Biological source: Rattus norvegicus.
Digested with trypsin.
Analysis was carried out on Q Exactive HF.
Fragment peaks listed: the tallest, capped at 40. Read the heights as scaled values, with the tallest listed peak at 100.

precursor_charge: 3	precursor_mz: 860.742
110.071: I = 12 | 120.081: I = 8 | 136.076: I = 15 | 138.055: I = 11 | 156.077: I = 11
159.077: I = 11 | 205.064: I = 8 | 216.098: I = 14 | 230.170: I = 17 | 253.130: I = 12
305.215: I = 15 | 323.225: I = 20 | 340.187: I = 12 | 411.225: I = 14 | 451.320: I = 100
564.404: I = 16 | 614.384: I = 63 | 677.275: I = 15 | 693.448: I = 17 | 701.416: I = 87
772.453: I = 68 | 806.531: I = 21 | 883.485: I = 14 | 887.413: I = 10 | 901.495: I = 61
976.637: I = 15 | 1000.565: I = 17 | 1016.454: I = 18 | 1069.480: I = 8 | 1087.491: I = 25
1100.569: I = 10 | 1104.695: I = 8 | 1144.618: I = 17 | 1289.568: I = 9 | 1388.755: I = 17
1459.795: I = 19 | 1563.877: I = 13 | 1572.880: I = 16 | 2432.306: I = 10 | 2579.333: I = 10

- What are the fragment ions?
  136.076 imm(Y); 159.077 b2; 205.064 int(M[Oxidation]G); 216.098 int(SQ); 305.215 whole tag; 340.187 int(PLE); 411.225 int(PLEA); 451.320 y1; 614.384 y2; 677.275 b7; 701.416 y3; 772.453 y4; 883.485 y5-18; 887.413 b9; 901.495 y5; 1000.565 y6; 1016.454 b10; 1069.480 b11-18; 1087.491 b11; 1144.618 y8; 1289.568 b13

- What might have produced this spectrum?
  ASSQSTDPLEAMAM[Oxidation]GSVEASYK[TMTpro] (very likely); else ASSQSTDPLEAM[Oxidation]AMGSVEASYK[TMTpro] (long shot)

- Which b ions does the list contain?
  b2, b7, b9, b10, b11 and b13.

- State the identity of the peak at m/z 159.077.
  The peak at m/z 159.077 is assigned to b2, which represents the first 2 residues (AS), charge 1+.

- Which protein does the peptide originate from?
  Pyruvate kinase PKM (Pkm, P11980), residues 401 to 422; number of other genes with the same peptide: 1.